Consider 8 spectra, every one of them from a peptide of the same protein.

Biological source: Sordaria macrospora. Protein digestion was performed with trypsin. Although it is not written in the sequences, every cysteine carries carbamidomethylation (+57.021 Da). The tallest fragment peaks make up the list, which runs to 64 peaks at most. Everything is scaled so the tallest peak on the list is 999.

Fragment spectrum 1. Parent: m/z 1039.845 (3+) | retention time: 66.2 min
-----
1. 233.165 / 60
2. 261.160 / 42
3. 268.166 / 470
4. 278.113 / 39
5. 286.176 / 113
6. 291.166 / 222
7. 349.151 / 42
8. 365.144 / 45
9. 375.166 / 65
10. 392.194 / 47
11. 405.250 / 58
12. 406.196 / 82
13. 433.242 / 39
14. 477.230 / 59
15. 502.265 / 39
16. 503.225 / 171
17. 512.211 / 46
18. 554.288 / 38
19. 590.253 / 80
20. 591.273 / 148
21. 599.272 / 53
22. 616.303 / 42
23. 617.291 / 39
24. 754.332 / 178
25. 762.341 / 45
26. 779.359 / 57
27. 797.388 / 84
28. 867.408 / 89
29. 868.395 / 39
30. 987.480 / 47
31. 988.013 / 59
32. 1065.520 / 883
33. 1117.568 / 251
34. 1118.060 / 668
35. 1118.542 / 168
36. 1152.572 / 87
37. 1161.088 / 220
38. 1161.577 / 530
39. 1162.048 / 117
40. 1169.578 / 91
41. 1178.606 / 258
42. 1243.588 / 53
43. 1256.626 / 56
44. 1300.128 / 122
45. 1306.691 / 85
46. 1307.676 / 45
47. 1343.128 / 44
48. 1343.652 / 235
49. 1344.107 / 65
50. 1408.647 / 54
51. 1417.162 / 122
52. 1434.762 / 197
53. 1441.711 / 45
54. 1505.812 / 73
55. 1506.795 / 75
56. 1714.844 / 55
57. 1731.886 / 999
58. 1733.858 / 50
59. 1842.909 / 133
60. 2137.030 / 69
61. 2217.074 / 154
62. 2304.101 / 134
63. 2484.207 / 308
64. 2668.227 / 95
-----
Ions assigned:
  291.166 y3 +GSK
  406.196 y4 +D
  477.230 y5 +A
  591.273 y6 +N
  754.332 y7 +Y
  867.408 y8 +L
  1065.520 y10 +PT
  1178.606 y11 +L
  1306.691 y12 +K
  1434.762 y14 +GA
  1505.812 y15 +A
  1731.886 y17 +PE
  2137.030 y20 +YNQ
  1117.568 y21(2+) +P
  1161.088 y22(2+) +S
  2484.207 y23 +Y
  1343.128 y25(2+) +SN
  286.176 b3 +ATI
  433.242 b4 +F
  797.388 b7 +SNY
  1161.577 y11-NH3
  1714.844 y17-NH3
  1842.909 y18-NH3
  2217.074 y21-NH3
  2304.101 y22-NH3
  1152.572 y22-NH3(2+)
  2668.227 y25-NH3
  268.166 b3-H2O
  502.265 b5-H2O
  616.303 b6-H2O
  617.291 b6-NH3
  779.359 b7-H2O
  405.250 a4
  233.165 internal IF-CO
  261.160 internal IF
  278.113 internal NY
  349.151 internal FSN
  365.144 internal SNY
  375.166 internal PYN
  503.225 internal PYNQ
  512.211 internal FSNY
Candidate sequences:
1) ATIFSNYSPYNQPEAGAKLPTLYNADGSK - very strong

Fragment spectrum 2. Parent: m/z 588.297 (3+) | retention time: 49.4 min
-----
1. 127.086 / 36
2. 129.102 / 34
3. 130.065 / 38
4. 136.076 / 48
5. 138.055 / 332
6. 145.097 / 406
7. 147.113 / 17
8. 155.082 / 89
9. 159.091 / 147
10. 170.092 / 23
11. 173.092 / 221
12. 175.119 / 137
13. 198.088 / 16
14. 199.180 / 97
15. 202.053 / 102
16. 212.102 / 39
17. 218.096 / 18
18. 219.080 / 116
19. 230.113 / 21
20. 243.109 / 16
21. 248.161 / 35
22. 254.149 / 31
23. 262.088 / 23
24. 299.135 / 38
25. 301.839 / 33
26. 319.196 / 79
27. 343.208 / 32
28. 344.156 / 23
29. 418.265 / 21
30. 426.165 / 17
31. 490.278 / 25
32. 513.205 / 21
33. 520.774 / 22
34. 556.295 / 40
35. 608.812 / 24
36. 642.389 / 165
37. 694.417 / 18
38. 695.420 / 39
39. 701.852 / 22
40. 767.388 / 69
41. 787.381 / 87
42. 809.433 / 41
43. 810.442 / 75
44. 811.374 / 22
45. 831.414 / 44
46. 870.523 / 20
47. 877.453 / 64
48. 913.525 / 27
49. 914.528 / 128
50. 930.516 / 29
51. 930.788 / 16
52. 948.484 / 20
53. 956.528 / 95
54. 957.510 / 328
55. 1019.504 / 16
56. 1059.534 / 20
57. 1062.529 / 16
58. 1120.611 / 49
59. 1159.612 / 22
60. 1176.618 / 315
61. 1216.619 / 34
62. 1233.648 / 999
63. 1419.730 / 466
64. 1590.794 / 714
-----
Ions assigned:
  175.119 y1 +R
  343.208 y3 +PA
  490.278 y4 +F
  1176.618 y10
  1233.648 y11 +G
  1419.730 y12 +W
  767.388 y13(2+) +N
  1590.794 y14 +G
  831.414 y15(2+) +A
  173.092 b2 +TA
  230.113 b3 +G
  344.156 b4 +N
  1159.612 y10-NH3
  1216.619 y11-NH3
  608.812 y11-NH3(2+)
  701.852 y12-NH3(2+)
  787.381 y14-NH3(2+)
  155.082 b2-H2O
  212.102 b3-H2O
  513.205 b5-NH3
  145.097 a2
  243.109 internal AGN
  159.091 W immonium
Candidate sequences:
1) TAGNWGPNATFRFPAR - very strong
Apparently also in the isolation window: AM(ox)FDYLVATK/2 at m/z 587.79, with y1 147.113, b2 219.080, y2 248.161, y3 319.196, y4 418.265, y6 694.417, y7 809.433

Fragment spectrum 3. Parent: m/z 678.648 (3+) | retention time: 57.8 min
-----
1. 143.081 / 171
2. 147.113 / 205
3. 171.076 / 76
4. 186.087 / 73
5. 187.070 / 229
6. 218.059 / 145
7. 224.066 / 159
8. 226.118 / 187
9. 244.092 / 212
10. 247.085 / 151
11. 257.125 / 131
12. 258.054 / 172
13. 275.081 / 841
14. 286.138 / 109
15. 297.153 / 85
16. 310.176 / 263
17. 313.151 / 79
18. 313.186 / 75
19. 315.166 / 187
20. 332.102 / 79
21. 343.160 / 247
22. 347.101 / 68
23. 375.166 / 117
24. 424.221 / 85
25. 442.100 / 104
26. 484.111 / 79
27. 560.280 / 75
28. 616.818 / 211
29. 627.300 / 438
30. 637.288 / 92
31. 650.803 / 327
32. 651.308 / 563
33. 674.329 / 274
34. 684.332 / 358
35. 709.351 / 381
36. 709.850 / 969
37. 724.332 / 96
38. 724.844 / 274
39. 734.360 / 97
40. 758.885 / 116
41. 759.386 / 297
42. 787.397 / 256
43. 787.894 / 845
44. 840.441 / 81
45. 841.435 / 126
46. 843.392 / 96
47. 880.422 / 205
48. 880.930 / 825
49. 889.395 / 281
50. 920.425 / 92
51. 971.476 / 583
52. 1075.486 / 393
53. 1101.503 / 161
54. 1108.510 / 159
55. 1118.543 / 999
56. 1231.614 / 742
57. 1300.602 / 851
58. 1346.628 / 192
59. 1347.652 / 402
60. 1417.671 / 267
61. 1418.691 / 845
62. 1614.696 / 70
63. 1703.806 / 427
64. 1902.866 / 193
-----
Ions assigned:
  147.113 y1 +K
  310.176 y2 +Y
  424.221 y3 +N
  684.332 y5 +PY
  840.441 y6 +R
  971.476 y7 +M
  1118.543 y8 +F
  1231.614 y9 +I
  1417.671 y11 +AD
  709.351 y11(2+)
  758.885 y12(2+) +V
  787.397 y13(2+) +G
  880.422 y15(2+) +GE
  275.081 b2 +NC
  332.102 b3 +G
  724.332 b13(2+)
  1101.503 y8-NH3
  843.392 y14-NH3(2+)
  1902.866 y16-NH3
  258.054 b2-NH3
  247.085 a2
  244.092 internal GEG
  286.138 internal EGV
  343.160 internal GEGV
  347.101 internal CGE
  375.166 internal PYN
Candidate sequences:
1) NCGEGVADIFMRPYNYK - very strong

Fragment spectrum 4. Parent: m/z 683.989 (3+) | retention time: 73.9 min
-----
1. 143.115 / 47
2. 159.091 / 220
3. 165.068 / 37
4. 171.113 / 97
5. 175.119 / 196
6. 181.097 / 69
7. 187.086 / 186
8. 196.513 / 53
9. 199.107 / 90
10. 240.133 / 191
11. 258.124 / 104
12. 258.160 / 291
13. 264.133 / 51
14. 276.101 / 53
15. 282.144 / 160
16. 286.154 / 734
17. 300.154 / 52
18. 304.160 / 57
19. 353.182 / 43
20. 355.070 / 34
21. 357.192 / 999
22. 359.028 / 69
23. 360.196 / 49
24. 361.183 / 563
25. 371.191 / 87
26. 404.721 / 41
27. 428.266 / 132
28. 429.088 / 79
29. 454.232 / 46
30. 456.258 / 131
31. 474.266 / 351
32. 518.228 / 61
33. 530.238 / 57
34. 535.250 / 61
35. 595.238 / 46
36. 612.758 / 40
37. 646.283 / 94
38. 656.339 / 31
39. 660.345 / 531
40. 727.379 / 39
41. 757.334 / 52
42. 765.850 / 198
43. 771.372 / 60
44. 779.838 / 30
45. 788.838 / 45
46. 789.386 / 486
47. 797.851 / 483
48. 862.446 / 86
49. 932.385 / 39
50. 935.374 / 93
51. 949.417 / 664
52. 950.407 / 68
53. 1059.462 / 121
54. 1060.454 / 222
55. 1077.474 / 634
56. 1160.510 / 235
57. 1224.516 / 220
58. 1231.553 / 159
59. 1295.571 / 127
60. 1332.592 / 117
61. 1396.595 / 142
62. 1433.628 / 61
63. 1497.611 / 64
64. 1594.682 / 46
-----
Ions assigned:
  175.119 y1 +R
  304.160 y2 +E
  361.183 y3 +G
  181.097 y3(2+)
  474.266 y4 +L
  660.345 y5 +W
  789.386 y6 +E
  949.417 y7 +C
  1077.474 y8 +Q
  1224.516 y9 +M(ox)
  612.758 y9(2+)
  1396.595 y11 +TA
  1594.682 y13 +PT
  797.851 y13(2+)
  286.154 b2 +VW
  357.192 b3 +A
  456.258 b4 +V
  771.372 y6-H2O
  932.385 y7-NH3
  1059.462 y8-H2O
  1060.454 y8-NH3
  530.238 y8-H2O(2+)
  1160.510 y9-CH4SO
  1231.553 y10-CH4SO
  1332.592 y11-CH4SO
  765.850 y13-CH4SO(2+)
  788.838 y13-H2O(2+)
  258.160 a2
  428.266 a4
  171.113 internal AV
  199.107 internal PT
  258.124 internal WA
  276.101 internal M(ox)Q
  282.144 internal PTT-H2O
  300.154 internal PTT
  371.191 internal PTTA
  518.228 internal PTTAM(ox)
  646.283 internal PTTAM(ox)Q
  159.091 W immonium
Candidate sequences:
1) VWAVPTTAM(ox)QCEWLGER - very strong

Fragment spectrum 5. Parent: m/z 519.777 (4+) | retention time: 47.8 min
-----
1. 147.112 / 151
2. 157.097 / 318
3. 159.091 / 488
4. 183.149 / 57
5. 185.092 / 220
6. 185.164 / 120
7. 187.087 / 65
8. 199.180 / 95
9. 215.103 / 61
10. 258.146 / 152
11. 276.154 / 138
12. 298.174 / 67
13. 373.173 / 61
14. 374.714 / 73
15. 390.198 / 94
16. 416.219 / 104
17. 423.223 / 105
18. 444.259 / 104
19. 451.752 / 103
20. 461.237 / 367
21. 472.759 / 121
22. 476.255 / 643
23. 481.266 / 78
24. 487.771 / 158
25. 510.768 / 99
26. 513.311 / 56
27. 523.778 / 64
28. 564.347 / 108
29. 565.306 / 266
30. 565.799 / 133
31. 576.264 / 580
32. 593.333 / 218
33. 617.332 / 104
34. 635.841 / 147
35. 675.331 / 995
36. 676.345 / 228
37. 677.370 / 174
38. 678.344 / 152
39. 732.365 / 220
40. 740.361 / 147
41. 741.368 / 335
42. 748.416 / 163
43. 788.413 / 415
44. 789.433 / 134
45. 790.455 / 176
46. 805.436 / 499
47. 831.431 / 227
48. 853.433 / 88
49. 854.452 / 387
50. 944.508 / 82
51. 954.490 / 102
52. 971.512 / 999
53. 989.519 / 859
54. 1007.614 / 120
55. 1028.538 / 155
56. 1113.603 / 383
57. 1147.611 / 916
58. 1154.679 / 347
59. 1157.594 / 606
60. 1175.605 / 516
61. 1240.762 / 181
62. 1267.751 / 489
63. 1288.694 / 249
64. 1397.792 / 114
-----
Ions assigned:
  147.112 y1 +K
  276.154 y2 +E
  390.198 y3 +N
  461.237 y4 +A
  576.264 y5 +D
  675.331 y6 +V
  788.413 y7 +I
  748.416 b6
  374.714 b6(2+)
  805.436 b7 +G
  451.752 b8(2+) +P
  989.519 b9 +S
  1175.605 b10 +W
  1288.694 b11 +L
  258.146 y2-H2O
  373.173 y3-NH3
  187.087 y3-NH3(2+)
  971.512 b9-H2O
  1157.594 b10-H2O
  635.841 b11-H2O(2+)
  1147.611 a10
  215.103 internal VD
  159.091 W immonium
Candidate sequences:
1) RLNHINGPSWLIVDANEK - strong
Apparently also in the isolation window: SPLM(ox)GIFEK/2 at m/z 519.27, with b2 185.092, b3 298.174, y3 423.223, y5 593.333, y6 740.361

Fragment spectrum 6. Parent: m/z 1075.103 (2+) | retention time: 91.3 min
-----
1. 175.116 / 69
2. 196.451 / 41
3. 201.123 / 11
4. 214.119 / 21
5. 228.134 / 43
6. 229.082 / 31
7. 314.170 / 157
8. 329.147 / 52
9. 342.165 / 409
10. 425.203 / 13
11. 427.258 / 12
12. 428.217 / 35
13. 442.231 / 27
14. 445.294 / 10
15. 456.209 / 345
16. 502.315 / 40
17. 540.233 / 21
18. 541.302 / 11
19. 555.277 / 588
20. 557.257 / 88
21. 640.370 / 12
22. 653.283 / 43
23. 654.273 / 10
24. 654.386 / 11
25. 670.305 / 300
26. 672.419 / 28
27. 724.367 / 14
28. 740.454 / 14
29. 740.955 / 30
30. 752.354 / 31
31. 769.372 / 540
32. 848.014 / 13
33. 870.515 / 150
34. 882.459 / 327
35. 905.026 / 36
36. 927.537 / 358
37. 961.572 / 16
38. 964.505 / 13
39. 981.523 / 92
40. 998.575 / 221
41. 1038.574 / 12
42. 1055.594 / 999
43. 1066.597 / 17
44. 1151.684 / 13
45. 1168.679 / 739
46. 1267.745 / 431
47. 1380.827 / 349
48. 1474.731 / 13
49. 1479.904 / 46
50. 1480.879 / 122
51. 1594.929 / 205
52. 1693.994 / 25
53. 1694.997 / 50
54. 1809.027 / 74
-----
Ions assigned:
  672.419 y7
  870.515 y9 +PT
  927.537 y10 +G
  998.575 y11 +A
  1055.594 y12 +G
  1168.679 y13 +I
  1267.745 y14 +V
  1380.827 y15 +L
  1479.904 y16 +V
  740.454 y16(2+)
  1594.929 y17 +D
  1693.994 y18 +V
  229.082 b2 +(ac)-AD
  342.165 b3 +I
  456.209 b4 +N
  555.277 b5 +V
  670.305 b6 +D
  769.372 b7 +V
  882.459 b8 +L
  981.523 b9 +V
  1038.574 y12-NH3
  653.283 b6-NH3
  964.505 b9-NH3
  314.170 a3
  428.217 a4
  1066.597 prec-NH3(2+)
  214.119 internal NV
  228.134 internal IN
  329.147 internal NVD
  427.258 internal VDVL
  442.231 internal DINV
  1694.997 y18 iso1
Candidate sequences:
1) (ac)-ADINVDVLVIGAGPTGLGAAKR - very strong

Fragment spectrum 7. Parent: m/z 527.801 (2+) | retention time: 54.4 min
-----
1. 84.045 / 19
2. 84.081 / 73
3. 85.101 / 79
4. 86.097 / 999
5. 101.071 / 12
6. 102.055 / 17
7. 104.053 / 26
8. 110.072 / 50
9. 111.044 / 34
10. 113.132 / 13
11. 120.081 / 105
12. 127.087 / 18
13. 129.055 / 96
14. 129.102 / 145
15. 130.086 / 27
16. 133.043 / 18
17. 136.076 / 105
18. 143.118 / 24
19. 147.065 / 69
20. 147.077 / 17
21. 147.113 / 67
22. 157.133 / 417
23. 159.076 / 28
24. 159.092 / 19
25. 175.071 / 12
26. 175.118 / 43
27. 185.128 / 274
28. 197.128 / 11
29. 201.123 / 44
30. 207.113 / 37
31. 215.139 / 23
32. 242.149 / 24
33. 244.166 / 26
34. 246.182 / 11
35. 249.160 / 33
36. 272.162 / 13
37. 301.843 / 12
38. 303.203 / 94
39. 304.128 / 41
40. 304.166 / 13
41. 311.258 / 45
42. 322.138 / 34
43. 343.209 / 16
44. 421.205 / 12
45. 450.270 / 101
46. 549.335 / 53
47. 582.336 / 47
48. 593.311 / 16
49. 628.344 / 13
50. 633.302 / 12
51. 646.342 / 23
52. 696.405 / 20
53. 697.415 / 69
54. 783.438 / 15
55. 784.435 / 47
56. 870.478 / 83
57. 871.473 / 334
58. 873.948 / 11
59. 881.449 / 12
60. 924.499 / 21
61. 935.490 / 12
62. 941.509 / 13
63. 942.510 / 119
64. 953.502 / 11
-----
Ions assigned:
  147.113 y1 +K
  246.182 y2 +V
  303.203 y3 +G
  450.270 y4 +F
  549.335 y5 +V
  696.405 y6 +F
  783.438 y7 +S
  870.478 y8 +S
  941.509 y9 +A
  185.128 b2 +LA
  272.162 b3 +S
  129.102 y1-H2O
  130.086 y1-NH3
  157.133 a2
  244.166 a3
  147.077 internal SS-CO
  159.076 internal AS
  175.071 internal SS
  304.128 internal SSF-H2O
  304.166 internal VFG
  322.138 internal SSF
  421.205 internal SSFV
  84.081 K-NH3 immonium
  86.097 L/I immonium
  120.081 F immonium
Candidate sequences:
1) LASSFVFGVK - very strong

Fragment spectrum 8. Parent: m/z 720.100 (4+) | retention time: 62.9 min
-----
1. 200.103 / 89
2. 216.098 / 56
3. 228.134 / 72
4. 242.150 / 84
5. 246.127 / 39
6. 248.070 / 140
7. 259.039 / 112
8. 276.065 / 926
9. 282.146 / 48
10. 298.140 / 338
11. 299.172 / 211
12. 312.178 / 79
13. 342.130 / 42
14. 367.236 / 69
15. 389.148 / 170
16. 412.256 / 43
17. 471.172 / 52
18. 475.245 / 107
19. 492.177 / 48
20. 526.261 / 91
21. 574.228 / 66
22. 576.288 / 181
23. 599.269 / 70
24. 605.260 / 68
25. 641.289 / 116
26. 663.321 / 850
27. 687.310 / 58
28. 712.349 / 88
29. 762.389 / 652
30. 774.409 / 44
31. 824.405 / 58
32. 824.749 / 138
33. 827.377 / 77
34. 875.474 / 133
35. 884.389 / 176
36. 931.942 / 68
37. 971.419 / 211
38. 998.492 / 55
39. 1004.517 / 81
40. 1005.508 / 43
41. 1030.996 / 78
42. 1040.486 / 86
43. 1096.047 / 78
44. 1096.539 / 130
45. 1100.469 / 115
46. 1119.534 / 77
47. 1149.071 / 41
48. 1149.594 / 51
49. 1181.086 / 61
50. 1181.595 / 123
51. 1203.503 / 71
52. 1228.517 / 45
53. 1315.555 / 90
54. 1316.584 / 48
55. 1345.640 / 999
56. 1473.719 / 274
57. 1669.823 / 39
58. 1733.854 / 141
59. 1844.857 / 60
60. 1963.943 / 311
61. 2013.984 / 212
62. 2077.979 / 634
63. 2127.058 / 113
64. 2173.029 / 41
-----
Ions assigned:
  312.178 y2 +HR
  475.245 y3 +Y
  576.288 y4 +T
  663.321 y5 +S
  762.389 y6 +V
  875.474 y7 +I
  1004.517 y8 +E
  1119.534 y9 +D
  1345.640 y11 +PE
  1473.719 y12 +K
  1733.854 y14 +M(ox)I
  931.942 y15(2+) +E
  1963.943 y16 +T
  2077.979 y17 +N
  1096.047 y18(2+) +I
  1181.086 y20(2+) +GL
  276.065 b2 +DC
  389.148 b3 +I
  574.228 b5 +QG
  687.310 b6 +L
  2013.984 y17-CH4SO
  2127.058 y18-CH4SO
  248.070 a2
  216.098 internal NT
  228.134 internal IN
  242.150 internal IQ
  299.172 internal IQG
  342.130 internal PED
  412.256 internal IQGL
  471.172 internal PEDE
  492.177 internal NTEM(ox)
  1096.539 y18(2+) iso1
  1181.595 y20(2+) iso1
Candidate sequences:
1) DCIQGLINTEM(ox)IKPEDEIVSTYHR - very strong
Apparently also in the isolation window: AQLYANLASGAESGWDYSTR/3 at m/z 720.67, with b2 200.103, y4 526.261, y5 641.289, b7 774.409, y7 884.389, y8 971.419, y9 1100.469, y11 1228.517, y12 1315.555

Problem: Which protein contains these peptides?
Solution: Amine oxidase domain-containing protein (SMACR_02507, A0A8S8ZV60).

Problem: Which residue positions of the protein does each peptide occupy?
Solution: ADINVDVLVIGAGPTGLGAAKR (2-23), RLNHINGPSWLIVDANEK (23-40), NCGEGVADIFMRPYNYK (147-163), VWAVPTTAMQCEWLGER (164-180), TAGNWGPNATFRFPAR (198-213), ATIFSNYSPYNQPEAGAKLPTLYNADGSK (326-354), DCIQGLINTEMIKPEDEIVSTYHR (388-411), LASSFVFGVK (495-504).

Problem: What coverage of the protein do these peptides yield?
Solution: The peptides include 152 of the 517 residues of the protein (29%).